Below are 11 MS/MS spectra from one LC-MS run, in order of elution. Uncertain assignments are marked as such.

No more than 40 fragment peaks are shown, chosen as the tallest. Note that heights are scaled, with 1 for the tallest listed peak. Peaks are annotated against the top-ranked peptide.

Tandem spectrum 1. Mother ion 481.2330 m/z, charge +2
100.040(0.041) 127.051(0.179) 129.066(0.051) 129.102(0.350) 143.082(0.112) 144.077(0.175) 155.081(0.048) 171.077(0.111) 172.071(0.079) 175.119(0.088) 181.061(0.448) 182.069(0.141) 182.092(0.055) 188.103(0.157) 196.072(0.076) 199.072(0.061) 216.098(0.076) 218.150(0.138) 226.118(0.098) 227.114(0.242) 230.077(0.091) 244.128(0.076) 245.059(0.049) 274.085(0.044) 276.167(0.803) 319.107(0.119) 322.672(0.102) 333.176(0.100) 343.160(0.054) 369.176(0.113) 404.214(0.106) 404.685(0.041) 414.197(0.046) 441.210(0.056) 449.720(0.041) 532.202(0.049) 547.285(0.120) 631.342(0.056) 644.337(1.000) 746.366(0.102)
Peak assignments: 188.10 = a2 | 218.15 = y2 | 404.21 = y4 | 746.37 = y7 | 333.18 = y3 | 216.10 = b2 | 199.07 = b2-NH3 | 631.34 = y6
Top candidate: NTDNLADKA (good, 90%)
Modifications: none

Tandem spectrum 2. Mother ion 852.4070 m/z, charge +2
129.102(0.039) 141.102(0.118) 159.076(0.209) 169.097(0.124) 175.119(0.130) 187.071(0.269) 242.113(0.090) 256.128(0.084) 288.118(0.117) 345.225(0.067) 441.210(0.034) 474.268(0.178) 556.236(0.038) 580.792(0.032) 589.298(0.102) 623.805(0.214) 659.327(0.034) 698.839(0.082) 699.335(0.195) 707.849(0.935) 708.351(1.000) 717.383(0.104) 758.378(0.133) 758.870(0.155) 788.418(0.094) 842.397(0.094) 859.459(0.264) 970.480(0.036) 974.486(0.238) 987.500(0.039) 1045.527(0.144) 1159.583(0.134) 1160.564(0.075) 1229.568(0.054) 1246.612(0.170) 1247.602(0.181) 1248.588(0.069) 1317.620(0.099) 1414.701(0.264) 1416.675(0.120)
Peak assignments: 708.35 = y14++ 13C | 707.85 = y14++ | 187.07 = b2 | 1414.70 = y14 | 859.46 = y8 | 974.49 = y9 | 623.81 = y12++ | 159.08 = a2 | 699.34 = y14-NH3++ | 474.27 = y4 | 1246.61 = y12 | 1045.53 = y10 | 1159.58 = y11 | 758.38 = y15++ | 175.12 = y1 | 169.10 = int. PA | 141.10 = int. PA-CO | 288.12 = b3 | 717.38 = y6 | 589.30 = y5 | 1317.62 = y13 | 788.42 = y7 | 842.40 = parent-H2O++ | 256.13 = int. PAS | 698.84 = y14-H2O++ | 345.23 = y3 | 1229.57 = y12-NH3 | 556.24 = int. PASNAD | 441.21 = int. PASNA | 659.33 = y13++
Top candidate: DATPASNADAAKDEAVR as its M+2 isotope (firm, 99%)
Modifications: none

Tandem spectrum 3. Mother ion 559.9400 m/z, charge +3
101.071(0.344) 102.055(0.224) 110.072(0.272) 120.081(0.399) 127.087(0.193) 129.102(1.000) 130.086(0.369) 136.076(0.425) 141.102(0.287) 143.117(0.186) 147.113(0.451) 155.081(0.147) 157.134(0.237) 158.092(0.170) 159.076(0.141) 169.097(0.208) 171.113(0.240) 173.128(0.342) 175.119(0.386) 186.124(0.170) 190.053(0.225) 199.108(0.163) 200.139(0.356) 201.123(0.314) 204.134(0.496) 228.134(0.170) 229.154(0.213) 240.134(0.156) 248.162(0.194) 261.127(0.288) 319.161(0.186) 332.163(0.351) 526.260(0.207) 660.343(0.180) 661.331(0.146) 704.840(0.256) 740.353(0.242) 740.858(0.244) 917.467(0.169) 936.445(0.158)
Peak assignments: 129.10 = y1-H2O | 204.13 = y2 | 147.11 = y1 | 136.08 = immonium Y | 130.09 = y1-NH3 | 704.84 = y13++ | 740.86 = y14++ 13C | 740.35 = y14++ | 171.11 = a2 | 102.06 = immonium E | 526.26 = y15+++ | 319.16 = y3 | 186.12 = y2-H2O | 199.11 = b2
Top candidate: TPASAERPTGDYIN(deam)GK (good, 90%)
Modifications: deamidation on N14

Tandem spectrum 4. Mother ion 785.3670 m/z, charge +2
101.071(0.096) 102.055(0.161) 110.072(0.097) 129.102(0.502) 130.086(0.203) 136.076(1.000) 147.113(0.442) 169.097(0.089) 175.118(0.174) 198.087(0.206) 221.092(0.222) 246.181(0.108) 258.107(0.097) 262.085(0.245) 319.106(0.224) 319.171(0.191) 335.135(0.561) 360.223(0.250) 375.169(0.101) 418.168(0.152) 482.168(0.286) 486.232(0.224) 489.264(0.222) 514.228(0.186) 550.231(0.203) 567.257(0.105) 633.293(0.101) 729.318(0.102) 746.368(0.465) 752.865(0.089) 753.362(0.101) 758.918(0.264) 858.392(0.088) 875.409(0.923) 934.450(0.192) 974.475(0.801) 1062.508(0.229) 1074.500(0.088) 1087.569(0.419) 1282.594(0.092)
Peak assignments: 136.08 = immonium Y | 875.41 = y7 | 974.48 = y8 | 335.14 = b3 | 129.10 = y1-H2O | 746.37 = y6 | 147.11 = y1 | 1087.57 = y9 | 482.17 = b4 | 360.22 = y3 | 262.09 = int. NM(ox) | 319.11 = int. GNM(ox) | 221.09 = b2 | 489.26 = y4 | 130.09 = y1-NH3 | 102.06 = immonium E | 418.17 = b4-CH4SO | 246.18 = y2 | 375.17 = int. NM(ox)L | 753.36 = parent-CH4SO++ 13C | 258.11 = int. EQ | 101.07 = immonium Q | 752.87 = parent-CH4SO++ | 858.39 = y7-NH3
Top candidate: YGNM(ox)LVEEQENVK as its M+1 isotope (firm, 99%)
Modifications: oxidation on M4

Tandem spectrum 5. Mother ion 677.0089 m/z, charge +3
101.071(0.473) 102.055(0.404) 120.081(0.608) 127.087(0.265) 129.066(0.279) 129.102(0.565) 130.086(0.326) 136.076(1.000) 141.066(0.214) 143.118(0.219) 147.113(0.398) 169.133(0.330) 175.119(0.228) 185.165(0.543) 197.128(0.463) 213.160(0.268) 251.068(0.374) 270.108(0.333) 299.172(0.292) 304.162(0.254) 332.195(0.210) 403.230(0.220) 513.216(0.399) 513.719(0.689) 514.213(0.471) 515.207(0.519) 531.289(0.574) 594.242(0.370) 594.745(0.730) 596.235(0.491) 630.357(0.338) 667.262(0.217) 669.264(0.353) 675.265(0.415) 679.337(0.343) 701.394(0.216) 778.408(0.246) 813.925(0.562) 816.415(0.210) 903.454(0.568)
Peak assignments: 136.08 = immonium Y | 120.08 = immonium F | 129.10 = y1-H2O | 185.17 = a2 | 101.07 = immonium Q | 102.06 = immonium E | 147.11 = y1 | 679.34 = y6 | 130.09 = y1-NH3 | 213.16 = b2 | 778.41 = y7
Top candidate: VIPVYSEQGGGYVQDAFAK as its M+1 isotope (tentative, 60%)

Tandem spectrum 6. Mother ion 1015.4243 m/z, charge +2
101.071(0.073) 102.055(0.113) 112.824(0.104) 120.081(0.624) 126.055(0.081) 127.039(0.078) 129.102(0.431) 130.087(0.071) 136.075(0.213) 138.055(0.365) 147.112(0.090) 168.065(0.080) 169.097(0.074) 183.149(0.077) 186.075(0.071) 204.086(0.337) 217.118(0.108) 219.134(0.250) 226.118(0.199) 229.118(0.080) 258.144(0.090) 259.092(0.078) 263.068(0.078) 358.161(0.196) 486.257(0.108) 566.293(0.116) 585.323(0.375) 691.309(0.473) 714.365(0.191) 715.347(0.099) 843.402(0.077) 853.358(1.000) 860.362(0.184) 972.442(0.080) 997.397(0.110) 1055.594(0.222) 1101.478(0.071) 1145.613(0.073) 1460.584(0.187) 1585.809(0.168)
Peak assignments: 120.08 = immonium F | 585.32 = b5 | 219.13 = y2 | 358.16 = int. EEV | 714.37 = b6 | 1460.58 = b12 | 102.06 = immonium E | 486.26 = b4 | 258.14 = b2 | 972.44 = b8 | 843.40 = b7 | 1101.48 = b9
Top candidate: KEEVVEEEEDEDM(ox)GFSL (firm, 99%)
Modifications: oxidation on M13

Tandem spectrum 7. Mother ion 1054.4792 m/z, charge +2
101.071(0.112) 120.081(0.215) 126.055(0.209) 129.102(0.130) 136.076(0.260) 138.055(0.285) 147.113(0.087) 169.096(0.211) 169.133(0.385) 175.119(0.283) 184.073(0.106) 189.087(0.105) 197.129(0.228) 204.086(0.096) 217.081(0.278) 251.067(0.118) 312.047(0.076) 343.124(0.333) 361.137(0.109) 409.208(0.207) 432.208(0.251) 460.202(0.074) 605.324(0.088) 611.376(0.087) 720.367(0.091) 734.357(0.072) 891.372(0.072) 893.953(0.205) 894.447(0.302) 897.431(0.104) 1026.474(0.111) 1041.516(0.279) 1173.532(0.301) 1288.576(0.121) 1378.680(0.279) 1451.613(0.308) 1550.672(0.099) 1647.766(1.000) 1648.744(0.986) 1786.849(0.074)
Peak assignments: 1647.77 = y13 | 169.13 = int. VP-CO | 343.12 = b4-H2O | 1451.61 = y11 | 1173.53 = y9 | 175.12 = y1 | 217.08 = b2 | 136.08 = immonium Y | 432.21 = a5 | 197.13 = int. VP | 120.08 = immonium F | 1288.58 = y10 | 1026.47 = y8 | 361.14 = b4 | 189.09 = a2 | 897.43 = y7 | 1550.67 = y12 | 605.32 = y5 | 1786.85 = y15-NH3 | 460.20 = b5 | 734.36 = y6
Top candidate: SESGVPVYDFEYELESTR as its M+1 isotope (firm, 99%)
Modifications: none

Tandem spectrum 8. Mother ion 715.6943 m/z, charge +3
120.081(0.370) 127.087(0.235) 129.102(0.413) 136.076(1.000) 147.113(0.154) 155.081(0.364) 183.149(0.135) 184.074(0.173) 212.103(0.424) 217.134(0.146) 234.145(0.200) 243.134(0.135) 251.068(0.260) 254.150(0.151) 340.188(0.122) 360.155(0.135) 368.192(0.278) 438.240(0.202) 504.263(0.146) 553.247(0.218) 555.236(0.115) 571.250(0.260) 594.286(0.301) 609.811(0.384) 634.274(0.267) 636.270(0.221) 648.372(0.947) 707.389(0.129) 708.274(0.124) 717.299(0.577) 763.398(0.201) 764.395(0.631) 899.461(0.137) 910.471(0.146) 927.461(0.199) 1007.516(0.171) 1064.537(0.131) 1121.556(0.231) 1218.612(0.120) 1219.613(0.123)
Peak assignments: 136.08 = immonium Y | 648.37 = y6 | 764.40 = b7 | 212.10 = int. PN | 129.10 = a1 | 609.81 = y12++ | 120.08 = immonium F | 155.08 = int. PG | 594.29 = b5 | 368.19 = b3 | 571.25 = int. PGGPFD | 127.09 = int. PG-CO | 1121.56 = y11 | 438.24 = y4 | 763.40 = y7 | 234.15 = y2 | 927.46 = b8 | 1007.52 = y9 | 147.11 = y1 | 254.15 = b2 | 910.47 = y8 | 504.26 = y9++ | 899.46 = a8 | 360.16 = int. PFD | 243.13 = int. EL | 1064.54 = y10 | 1219.61 = y12 13C | 340.19 = int. PEL | 1218.61 = y12
Top candidate: (cam)-VPNPELGYPGGPFDPLGFSK (fair, 70%)

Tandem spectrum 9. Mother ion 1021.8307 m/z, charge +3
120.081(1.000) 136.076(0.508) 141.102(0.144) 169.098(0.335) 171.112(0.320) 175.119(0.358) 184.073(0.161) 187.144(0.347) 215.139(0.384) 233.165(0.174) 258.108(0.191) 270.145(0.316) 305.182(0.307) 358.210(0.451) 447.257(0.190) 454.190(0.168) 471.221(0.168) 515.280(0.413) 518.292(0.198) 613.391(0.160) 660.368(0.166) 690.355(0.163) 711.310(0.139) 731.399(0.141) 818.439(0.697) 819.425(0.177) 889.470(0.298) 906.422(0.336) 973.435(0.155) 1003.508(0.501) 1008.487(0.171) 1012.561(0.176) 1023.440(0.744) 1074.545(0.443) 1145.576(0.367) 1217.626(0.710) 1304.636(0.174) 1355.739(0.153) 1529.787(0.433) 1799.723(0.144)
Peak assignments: 120.08 = immonium F | 818.44 = y10 | 1003.51 = y12 | 358.21 = y4-H2O | 1074.55 = y13 | 1145.58 = y14 | 171.11 = b2 | 305.18 = y3 | 889.47 = y11 | 518.29 = y6 | 258.11 = int. AAD | 447.26 = y5 | 471.22 = b5 | 454.19 = b5-NH3 | 660.37 = y8 | 731.40 = y9
Top candidate: GLNDALGGAASVFSGGASGAADAAANASAAAAAASAK as its M+1 isotope (good, 90%)
Modifications: none

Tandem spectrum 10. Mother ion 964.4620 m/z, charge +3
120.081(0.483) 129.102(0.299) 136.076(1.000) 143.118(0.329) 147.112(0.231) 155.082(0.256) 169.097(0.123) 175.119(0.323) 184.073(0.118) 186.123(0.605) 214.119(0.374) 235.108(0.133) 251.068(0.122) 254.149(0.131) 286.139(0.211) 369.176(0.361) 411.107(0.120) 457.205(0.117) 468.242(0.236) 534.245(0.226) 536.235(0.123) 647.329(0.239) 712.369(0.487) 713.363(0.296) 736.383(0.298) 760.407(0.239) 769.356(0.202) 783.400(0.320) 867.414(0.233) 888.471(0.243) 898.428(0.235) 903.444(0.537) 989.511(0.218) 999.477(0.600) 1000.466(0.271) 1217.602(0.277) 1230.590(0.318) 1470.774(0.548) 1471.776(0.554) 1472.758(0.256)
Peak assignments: 136.08 = immonium Y | 999.48 = y9 | 1471.78 = y14 13C | 1470.77 = y14 | 712.37 = y6 | 120.08 = immonium F | 143.12 = a2 | 783.40 = y7 | 129.10 = y1-H2O | 1217.60 = y22++ | 468.24 = y4 | 898.43 = y8 | 867.41 = b9 | 147.11 = y1 | 235.11 = int. FS | 169.10 = int. AP | 457.21 = b5
Top candidate: GLNGDPDVVEC(cam)TYVASTITDAPFFSSK as its M+1 isotope (good, 90%)
Modifications: carbamidomethylation on C11

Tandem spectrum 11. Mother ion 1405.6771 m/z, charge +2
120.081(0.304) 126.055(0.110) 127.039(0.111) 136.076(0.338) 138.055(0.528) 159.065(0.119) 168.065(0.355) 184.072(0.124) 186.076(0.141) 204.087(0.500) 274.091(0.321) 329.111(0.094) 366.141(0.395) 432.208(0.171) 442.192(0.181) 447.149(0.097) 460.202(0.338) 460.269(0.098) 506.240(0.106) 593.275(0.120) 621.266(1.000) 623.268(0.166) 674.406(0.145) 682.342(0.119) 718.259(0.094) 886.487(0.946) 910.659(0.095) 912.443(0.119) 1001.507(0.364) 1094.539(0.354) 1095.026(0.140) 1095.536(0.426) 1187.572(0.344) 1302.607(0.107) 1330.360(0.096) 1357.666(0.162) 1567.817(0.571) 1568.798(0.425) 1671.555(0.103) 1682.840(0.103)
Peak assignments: 621.27 = int. PGGFFD | 886.49 = y8 | 1567.82 = y15 | 1001.51 = y9 | 1094.54 = y21++ | 1187.57 = y11 | 136.08 = immonium Y | 460.20 = b5 | 120.08 = immonium F | 442.19 = b5-H2O | 432.21 = a5 | 623.27 = b6 | 1357.67 = y13 | 674.41 = y6 | 506.24 = int. PGGFF | 1682.84 = y16 | 460.27 = y4 | 329.11 = b4-H2O
Top candidate: SGDSLYPGGFFDPLGLADDPDTLAELK (good, 90%)
Modifications: none

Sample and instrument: Sample origin: Chlorella vulgaris. Pellets bead-homogenised in TRIS/NaCl/TCEP buffer with CHAPS rinse; acetone precipitation, TCEP reduction, iodoacetamide alkylation, trypsin digestion, C18 stage-tip desalting; nano-LC reversed-phase C18 245 min gradient on Q Exactive, DDA Top10 HCD, label-free. The sample: material: whole cells; treatment: spark discharge; extract: pellet; time: directly processed. Cleavage enzyme: trypsin. Peptides were fragmented with HCD and the spectra were recorded on Q Exactive.